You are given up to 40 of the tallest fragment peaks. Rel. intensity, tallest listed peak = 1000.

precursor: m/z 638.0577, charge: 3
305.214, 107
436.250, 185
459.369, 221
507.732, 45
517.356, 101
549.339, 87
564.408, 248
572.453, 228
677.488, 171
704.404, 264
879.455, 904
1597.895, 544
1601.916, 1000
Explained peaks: 879.455 = b5, 564.408 = y2, 436.250 = b1, 677.488 = y3, 305.214 = whole tag, 517.356 = y6²⁺, 549.339 = b2
Interpretation: [TMTpro]-MINTDLSRILK[TMTpro]
Reliability: 99%
Modified residues: a TMTpro tag on the N-terminus and a TMTpro tag on K11
Elemental formula: C72[13C]14H152N18[15N]4O23S
Explained intensity: 44%
Organism: Homo sapiens
Order taken from the database: N3-D5, L6-R8, L10-K11

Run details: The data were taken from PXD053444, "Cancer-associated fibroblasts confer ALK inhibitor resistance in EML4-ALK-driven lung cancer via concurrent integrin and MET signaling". Source species: Homo sapiens. Sample conditions: run type: fraction series; extract: whole proteome (no phospho-enrichment); tmt channels: vehicle (DMSO) or ALK inhibitor (AL1), monoculture or coculture with fibroblasts, 4 replicates each; fraction: 05. The protease here was trypsin. MS used: Q Exactive.